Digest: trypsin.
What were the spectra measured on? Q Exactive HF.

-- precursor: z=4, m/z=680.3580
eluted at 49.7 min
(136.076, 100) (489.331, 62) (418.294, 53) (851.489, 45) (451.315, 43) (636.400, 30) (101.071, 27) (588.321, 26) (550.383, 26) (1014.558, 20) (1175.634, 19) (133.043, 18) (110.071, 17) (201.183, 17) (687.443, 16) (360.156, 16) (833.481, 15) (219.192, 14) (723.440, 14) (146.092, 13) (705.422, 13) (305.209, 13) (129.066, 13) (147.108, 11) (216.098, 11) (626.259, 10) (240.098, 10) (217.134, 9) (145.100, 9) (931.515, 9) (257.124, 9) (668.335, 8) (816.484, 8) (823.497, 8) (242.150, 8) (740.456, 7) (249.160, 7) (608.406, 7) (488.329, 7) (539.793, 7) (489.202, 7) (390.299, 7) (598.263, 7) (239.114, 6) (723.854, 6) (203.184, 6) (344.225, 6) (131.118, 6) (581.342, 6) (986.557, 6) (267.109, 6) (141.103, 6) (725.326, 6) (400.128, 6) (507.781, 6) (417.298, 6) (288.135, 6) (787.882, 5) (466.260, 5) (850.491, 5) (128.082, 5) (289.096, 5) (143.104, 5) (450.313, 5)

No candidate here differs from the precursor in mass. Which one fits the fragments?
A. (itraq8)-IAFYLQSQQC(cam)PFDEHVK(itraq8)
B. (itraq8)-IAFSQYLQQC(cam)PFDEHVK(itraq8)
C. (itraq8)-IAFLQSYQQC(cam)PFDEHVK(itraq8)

Result: B, (itraq8)-IAFSQYLQQC(cam)PFDEHVK(itraq8).

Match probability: 99%
Identified fragments: immonium Q = 101.07; immonium H = 110.07; immonium C(cam) = 133.04; immonium Y = 136.08; int. SQ = 216.10; int. EH-CO = 239.11; int. LQ = 242.15; int. QQ = 257.12; int. EH = 267.11; int. QC(cam) = 289.10; whole tag = 305.21; y3(2+) = 344.23; int. PFD = 360.16; a1 = 390.30; b1 = 418.29; y1 = 451.32; y5(2+) = 466.26; b2 = 489.33; y6(2+) = 539.79; y2 = 550.38; y7(2+) = 588.32; a3 = 608.41; int. PFDEH = 626.26; b3 = 636.40; y8(2+) = 668.34; y3 = 687.44; b4-H2O = 705.42; b4 = 723.44; y9-NH3(2+) = 723.85; int. PFDEHV = 725.33; y10-NH3(2+) = 787.88; y4 = 816.48; a5 = 823.50; b5-H2O = 833.48; b5 = 851.49; y5 = 931.52; a6 = 986.56; b6 = 1014.56; y7 = 1175.63